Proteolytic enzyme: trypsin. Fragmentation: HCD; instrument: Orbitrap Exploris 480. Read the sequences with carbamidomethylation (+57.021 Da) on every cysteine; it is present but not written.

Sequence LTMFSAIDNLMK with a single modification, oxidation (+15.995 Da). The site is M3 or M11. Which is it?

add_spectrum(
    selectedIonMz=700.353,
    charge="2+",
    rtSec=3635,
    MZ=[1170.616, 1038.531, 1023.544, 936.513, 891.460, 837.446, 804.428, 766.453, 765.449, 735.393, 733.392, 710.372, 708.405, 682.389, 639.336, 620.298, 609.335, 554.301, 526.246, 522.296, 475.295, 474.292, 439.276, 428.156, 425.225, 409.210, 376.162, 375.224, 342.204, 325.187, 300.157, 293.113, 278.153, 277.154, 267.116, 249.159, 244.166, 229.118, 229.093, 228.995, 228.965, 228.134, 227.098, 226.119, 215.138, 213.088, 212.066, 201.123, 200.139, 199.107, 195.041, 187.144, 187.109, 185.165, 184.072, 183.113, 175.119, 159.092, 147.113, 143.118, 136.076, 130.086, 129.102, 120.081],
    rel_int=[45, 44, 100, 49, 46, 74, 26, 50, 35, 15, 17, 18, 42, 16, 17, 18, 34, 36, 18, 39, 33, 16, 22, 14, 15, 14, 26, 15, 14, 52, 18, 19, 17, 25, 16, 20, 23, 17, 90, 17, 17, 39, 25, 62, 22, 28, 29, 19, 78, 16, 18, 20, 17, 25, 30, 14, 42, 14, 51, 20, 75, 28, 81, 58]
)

M3 fits y7 at 804.428, y8 at 891.460 and y9 at 1038.531; the alternative, M11, fails to. Modified at M3: LTM[Oxidation]FSAIDNLMK.

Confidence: 99%
Fragment annotation:
ion	m/z
immonium F	120.081
y1-H2O	129.102
y1-NH3	130.086
y1	147.113
a2	187.144
b2	215.138
y2	278.153
y6	733.392
y7	804.428
y8	891.460
y9	1038.531